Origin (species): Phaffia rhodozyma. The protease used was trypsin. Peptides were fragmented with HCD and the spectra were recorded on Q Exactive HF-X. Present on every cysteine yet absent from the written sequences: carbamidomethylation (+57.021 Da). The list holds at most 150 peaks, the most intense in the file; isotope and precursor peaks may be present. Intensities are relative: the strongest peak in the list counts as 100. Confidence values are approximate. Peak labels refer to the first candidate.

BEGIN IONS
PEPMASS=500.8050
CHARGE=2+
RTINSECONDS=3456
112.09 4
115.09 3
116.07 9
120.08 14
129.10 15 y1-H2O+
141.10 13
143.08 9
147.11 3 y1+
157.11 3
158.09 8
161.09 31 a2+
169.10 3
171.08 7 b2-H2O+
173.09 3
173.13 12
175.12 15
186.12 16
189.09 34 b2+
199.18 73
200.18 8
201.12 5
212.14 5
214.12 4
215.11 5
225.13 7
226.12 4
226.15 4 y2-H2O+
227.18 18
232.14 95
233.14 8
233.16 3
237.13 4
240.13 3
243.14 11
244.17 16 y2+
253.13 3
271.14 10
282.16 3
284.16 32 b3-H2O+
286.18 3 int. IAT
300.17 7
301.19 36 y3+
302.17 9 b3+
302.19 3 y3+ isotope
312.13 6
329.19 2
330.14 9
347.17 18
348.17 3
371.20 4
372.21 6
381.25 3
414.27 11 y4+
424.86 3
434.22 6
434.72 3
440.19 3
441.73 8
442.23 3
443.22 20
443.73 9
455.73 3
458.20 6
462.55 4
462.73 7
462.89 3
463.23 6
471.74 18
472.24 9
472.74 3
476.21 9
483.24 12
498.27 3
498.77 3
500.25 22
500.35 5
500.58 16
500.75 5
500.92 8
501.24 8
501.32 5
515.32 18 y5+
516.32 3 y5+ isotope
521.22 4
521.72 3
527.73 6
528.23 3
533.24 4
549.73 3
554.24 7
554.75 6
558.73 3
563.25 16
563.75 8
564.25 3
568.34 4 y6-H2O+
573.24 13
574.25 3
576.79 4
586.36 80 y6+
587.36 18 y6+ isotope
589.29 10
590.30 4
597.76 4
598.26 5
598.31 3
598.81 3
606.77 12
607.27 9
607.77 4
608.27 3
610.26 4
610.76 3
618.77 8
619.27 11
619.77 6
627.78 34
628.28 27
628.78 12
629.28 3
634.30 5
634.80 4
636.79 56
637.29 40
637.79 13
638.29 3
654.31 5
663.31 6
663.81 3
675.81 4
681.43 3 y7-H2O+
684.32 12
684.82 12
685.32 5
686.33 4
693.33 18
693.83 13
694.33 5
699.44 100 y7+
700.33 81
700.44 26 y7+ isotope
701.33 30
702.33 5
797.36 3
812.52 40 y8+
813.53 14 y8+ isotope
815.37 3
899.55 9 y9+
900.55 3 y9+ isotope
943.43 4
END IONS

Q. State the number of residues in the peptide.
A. Its length is 10 residues.

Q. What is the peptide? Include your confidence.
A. TSIIATIGPK
Estimated confidence: 99%

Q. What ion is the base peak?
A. At m/z 699.44: y7+, corresponding to the last 7 residues (IATIGPK), charge 1+.

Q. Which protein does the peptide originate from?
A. Pyruvate kinase (A0A0F7SM74), residues 35 to 44.

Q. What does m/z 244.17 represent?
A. m/z 244.17 = y2+; the last 2 residues (PK), charge 1+.

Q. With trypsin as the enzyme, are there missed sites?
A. The peptide contains none.